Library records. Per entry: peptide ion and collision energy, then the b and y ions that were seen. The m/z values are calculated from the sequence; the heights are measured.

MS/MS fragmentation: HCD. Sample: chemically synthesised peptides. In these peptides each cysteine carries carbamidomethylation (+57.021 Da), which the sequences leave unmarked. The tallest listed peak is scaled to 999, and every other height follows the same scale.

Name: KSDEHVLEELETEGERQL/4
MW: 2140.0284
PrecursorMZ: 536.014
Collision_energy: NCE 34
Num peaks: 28
132.102 190 y1
216.134 10 b2
260.160 20 y2
299.135 70 b5++
301.666 30 y5++
331.161 30 b3
348.669 100 b6++
366.188 20 y6++
405.211 110 b7++
416.262 140 y3
416.712 50 y7++
460.204 20 b4
469.733 320 b8++
470.896 10 b12+++
534.254 999 b9++
545.304 120 y4
590.796 340 b10++
597.263 140 b5
602.326 969 y5
655.317 130 b11++
696.331 140 b6
705.841 40 b12++
731.368 230 y6
809.415 60 b7
832.416 160 y7
938.458 40 b8
1067.500 110 b9
1180.584 20 b10

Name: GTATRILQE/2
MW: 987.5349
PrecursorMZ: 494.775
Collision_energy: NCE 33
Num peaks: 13
148.060 450 y1
159.076 310 b2
244.135 40 b5++
276.119 170 y2
357.219 20 b7++
389.203 50 y3
487.262 539 b5
600.346 430 b6
658.388 120 y5
713.430 829 b7
759.436 509 y6
830.473 999 y7
841.489 370 b8

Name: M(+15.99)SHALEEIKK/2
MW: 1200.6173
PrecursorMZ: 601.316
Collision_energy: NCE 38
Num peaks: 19
147.113 969 y1
235.075 100 b2
275.208 829 y2
343.152 40 b6++
372.134 360 b3
388.292 300 y3
484.282 679 y8++
517.334 150 y4
527.798 150 y9++
528.263 90 b9++
556.255 320 b5
646.377 180 y5
685.297 410 b6
759.461 400 y6
814.340 999 b7
830.498 689 y7
927.424 210 b8
967.557 170 y8
1054.589 80 y9

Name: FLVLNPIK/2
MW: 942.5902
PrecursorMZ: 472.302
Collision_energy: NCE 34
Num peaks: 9
147.113 120 y1
260.197 40 y2
261.160 370 b2
357.250 739 y3
360.228 40 b3
471.293 240 y4
584.377 350 y5
683.445 999 y6
796.529 200 y7

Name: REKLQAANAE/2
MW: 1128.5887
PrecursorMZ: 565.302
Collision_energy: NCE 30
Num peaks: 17
148.060 383 y1
219.098 685 y2
286.151 139 b2
333.140 360 y3
363.716 267 b6++
399.235 662 b7++
404.178 58 y4
414.246 128 b3
456.257 848 b8++
475.215 58 y5
491.775 999 b9++
527.330 221 b4
603.273 70 y6
655.389 558 b5
726.426 453 b6
797.463 837 b7
911.506 476 b8

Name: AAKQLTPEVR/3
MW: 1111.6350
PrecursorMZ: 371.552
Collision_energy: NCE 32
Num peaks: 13
143.081 50 b2
175.119 170 y1
250.645 210 y4++
271.176 60 b3
274.187 500 y2
307.187 40 b6++
399.235 130 b4
403.230 170 y3
500.283 999 y4
512.319 100 b5
601.330 30 y5
714.414 20 y6
842.473 10 y7

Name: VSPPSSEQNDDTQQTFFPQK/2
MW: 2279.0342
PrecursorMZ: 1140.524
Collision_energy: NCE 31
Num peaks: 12
147.113 20 y1
275.171 20 y2
372.224 599 y3
519.293 170 y4
666.361 50 y5
767.409 60 y6
895.467 30 y7
998.948 50 y17++
1047.474 999 y18++
1124.573 40 y9
1239.600 30 y10
1354.627 20 y11

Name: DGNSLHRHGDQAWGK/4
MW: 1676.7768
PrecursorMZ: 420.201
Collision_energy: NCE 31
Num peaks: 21
147.113 609 y1
173.056 150 b2
204.134 999 y2
231.129 50 y4++
390.214 789 y3
397.864 170 y10+++
435.558 60 y11+++
449.712 100 y8++
459.220 70 b8++
461.251 230 y4
464.569 190 y12+++
487.731 200 b9++
502.583 150 y13+++
521.591 280 y14+++
545.245 280 b10++
596.292 480 y10++
609.274 280 b11++
624.274 60 b6
652.834 100 y11++
696.350 90 y12++
761.358 70 y7

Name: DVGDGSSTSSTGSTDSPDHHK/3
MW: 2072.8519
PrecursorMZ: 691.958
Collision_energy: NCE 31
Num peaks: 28
147.113 40 y1
215.103 659 b2
272.124 110 b3
284.172 160 y2
360.675 30 y6++
387.151 50 b4
421.231 230 y3
536.258 30 y4
540.739 20 y10++
591.263 40 y11++
633.310 230 y5
634.779 70 y12++
678.295 160 y13++
720.342 350 y6
728.819 210 y14++
772.335 270 y15++
815.851 110 y16++
835.369 250 y7
844.361 430 y17++
901.875 130 y18++
930.386 999 y19++
936.417 140 y8
1023.449 90 y9
1080.470 330 y10
1181.518 170 y11
1268.550 170 y12
1355.582 170 y13
1456.630 40 y14

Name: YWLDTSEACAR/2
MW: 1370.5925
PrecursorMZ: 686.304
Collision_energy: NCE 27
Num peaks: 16
175.119 20 y1
246.156 20 y2
350.150 799 b2
406.187 50 y3
463.234 60 b3
477.224 90 y4
511.732 10 y9++
578.261 40 b4
604.772 50 y10++
606.266 80 y5
679.309 20 b5
693.298 200 y6
794.346 270 y7
909.373 619 y8
1022.457 999 y9
1208.536 30 y10

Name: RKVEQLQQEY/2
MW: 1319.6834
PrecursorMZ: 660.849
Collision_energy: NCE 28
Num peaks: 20
182.081 210 y1
285.203 40 b2
311.124 100 y2
321.190 10 b5++
377.732 40 b6++
384.272 120 b3
439.182 180 y3
441.761 170 b7++
505.791 460 b8++
513.314 160 b4
567.241 80 y4
570.312 999 b9++
641.373 210 b5
680.325 30 y5
754.457 420 b6
808.384 20 y6
882.516 749 b7
937.426 10 y7
1010.574 320 b8
1139.617 60 b9

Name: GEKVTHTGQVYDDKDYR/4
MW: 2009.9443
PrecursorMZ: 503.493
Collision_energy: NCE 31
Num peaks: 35
175.119 160 y1
187.071 170 b2
291.156 200 y4++
315.166 20 b3
326.674 150 b6++
338.182 999 y2
348.669 829 y5++
377.198 70 b7++
406.183 40 y6++
414.235 80 b4
453.209 410 y3
469.738 190 b9++
487.714 60 y7++
515.282 50 b5
519.272 140 b10++
533.246 80 y13+++
537.249 70 y8++
558.597 50 b15+++
566.269 140 y14+++
581.304 90 y4
600.804 40 b11++
608.967 190 y15+++
629.789 160 y10++
652.341 80 b6
658.318 180 b12++
680.312 190 y11++
696.331 100 y5
753.389 40 b7
799.366 50 y13++
811.358 150 y6
848.900 30 y14++
938.469 30 b9
974.421 120 y7
1037.537 30 b10
1073.490 40 y8